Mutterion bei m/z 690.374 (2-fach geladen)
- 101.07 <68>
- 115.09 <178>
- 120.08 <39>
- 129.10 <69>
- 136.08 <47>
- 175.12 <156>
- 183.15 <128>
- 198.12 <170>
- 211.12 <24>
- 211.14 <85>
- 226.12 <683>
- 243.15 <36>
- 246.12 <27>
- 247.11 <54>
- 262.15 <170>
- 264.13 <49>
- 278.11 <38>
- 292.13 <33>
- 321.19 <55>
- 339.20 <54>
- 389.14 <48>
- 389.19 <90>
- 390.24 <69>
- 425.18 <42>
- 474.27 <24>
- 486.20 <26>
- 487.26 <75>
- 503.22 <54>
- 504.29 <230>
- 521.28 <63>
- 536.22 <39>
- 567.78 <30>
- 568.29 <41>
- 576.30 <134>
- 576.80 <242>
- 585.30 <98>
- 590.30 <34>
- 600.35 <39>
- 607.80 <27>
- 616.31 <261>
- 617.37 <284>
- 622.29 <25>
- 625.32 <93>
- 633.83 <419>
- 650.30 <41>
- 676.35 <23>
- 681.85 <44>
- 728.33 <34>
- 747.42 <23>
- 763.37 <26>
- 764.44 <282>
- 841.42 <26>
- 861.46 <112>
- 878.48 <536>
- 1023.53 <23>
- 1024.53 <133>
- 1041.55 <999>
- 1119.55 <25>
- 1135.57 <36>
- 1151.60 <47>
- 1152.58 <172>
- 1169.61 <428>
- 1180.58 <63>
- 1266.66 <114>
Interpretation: IPQYNFINKSR (99%)
Mods: none
Formula: C63H98N18O17
Monoisotopic mass: 1378.7357 Da
Cleavages seen: 10 of 10
Measured neutral mass: 1378.733 Da
Order not fixed by the main ion series: none
Assigned peaks: y8+ 1041.55, internal PQ 226.12, y7+ 878.48, y9+ 1169.61, y10++ 633.83, y5+ 617.37, y6+ 764.44, b5+ 616.31, y9-NH3++ 576.80, y4+ 504.29, y9-NH3+ 1152.58, y2+ 262.15, internal PQ-CO 198.12, y1+ 175.12, y9-H2O++ 576.30, y8-NH3+ 1024.53, a2+ 183.15, y10+ 1266.66, y7-NH3+ 861.46, y9++ 585.30, y10-NH3++ 625.32, b2+ 211.14, y4-NH3+ 487.26, y3+ 390.24, immonium Q 101.07, y8++ 521.28, b3-H2O+ 321.19, internal PQYN 503.22, b3+ 339.20, internal QY-CO 264.13, immonium Y 136.08, y9-H2O+ 1151.60, internal YNF 425.18, internal PQYNF 650.30, y5-NH3+ 600.35, immonium F 120.08, internal YN 278.11, internal NK 243.15, internal QY 292.13, b6+ 763.37, y6-NH3+ 747.42, y8-H2O+ 1023.53

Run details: Sample details: run type: standard. Precursors were fragmented using HCD. Source: synthetic peptides.